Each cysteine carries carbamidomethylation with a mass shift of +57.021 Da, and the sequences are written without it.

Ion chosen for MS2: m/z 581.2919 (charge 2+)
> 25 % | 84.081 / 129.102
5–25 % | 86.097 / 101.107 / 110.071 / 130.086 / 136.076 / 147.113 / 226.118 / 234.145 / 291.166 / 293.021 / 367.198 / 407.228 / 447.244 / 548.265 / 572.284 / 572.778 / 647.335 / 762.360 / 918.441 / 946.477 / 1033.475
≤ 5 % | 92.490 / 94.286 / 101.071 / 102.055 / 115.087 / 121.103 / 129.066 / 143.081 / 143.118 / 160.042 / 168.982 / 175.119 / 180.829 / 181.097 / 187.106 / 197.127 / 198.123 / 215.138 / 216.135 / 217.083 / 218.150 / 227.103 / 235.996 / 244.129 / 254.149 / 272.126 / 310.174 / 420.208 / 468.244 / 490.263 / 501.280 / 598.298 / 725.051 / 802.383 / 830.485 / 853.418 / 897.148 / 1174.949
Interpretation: KDGVDVGAEGSK, almost certain, 99%
Chemical formula: C47H80N14O20
Calculated monoisotopic mass: 1160.5673 Da
Error: +1.6 ppm
Share of listed intensity explained: 66%
Bond coverage: 9 of 11
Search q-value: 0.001
Order taken from the database: G3-V4, G7-A8
Peak identities: 84.081 -> immonium K-NH3 | 101.107 -> a1 | 102.055 -> immonium E | 129.102 -> y1-H2O | 130.086 -> y1-NH3 | 147.113 -> y1 | 216.135 -> a2 | 226.118 -> b2-H2O | 227.103 -> b2-NH3 | 234.145 -> y2 | 244.129 -> b2 | 272.126 -> internal DGV | 291.166 -> y3 | 420.208 -> y4 | 548.265 -> y6 | 572.284 -> precursor-H2O++ | 572.778 -> precursor-NH3++ | 647.335 -> y7 | 762.360 -> y8 | 918.441 -> y10 | 1033.475 -> y11

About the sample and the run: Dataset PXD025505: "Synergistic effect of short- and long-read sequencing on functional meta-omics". Experimental condition: organism: human gut metagenome; material: feces; clinical group: healthy; extract: protein fraction from sequential DNA/RNA/protein extraction, in-gel tryptic digest. The peptides come from proteins digested with trypsin. Measured on Q Exactive HF.